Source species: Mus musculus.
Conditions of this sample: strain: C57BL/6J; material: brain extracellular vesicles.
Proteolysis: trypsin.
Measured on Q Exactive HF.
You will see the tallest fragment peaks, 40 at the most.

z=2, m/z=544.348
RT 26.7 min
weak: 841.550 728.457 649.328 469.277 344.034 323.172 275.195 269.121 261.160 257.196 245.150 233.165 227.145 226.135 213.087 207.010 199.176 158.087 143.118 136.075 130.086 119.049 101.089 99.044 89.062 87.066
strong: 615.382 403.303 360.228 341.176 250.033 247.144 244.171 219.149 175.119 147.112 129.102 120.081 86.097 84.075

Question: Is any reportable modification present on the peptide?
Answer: No.

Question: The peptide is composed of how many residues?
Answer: It contains 9 residues.

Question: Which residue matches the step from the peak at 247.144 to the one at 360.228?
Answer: The residue matching the gap of 113.084 is leucine or isoleucine (L/I), residue mass 113.084.

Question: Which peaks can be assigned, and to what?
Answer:
ion	m/z
Imm-L/I	86.10
Imm-F	120.08
y1-H2O	129.10
y1-NH3	130.09
y1	147.11
int PD	213.09
a2	219.15
int FL-CO	233.17
b2	247.14
y2-H2O	257.20
int FL	261.16
b3	360.23
y3	403.30
int PDKK	469.28
y5	615.38
y7	841.55

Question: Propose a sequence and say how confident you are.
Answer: VFLLPDKKK - confident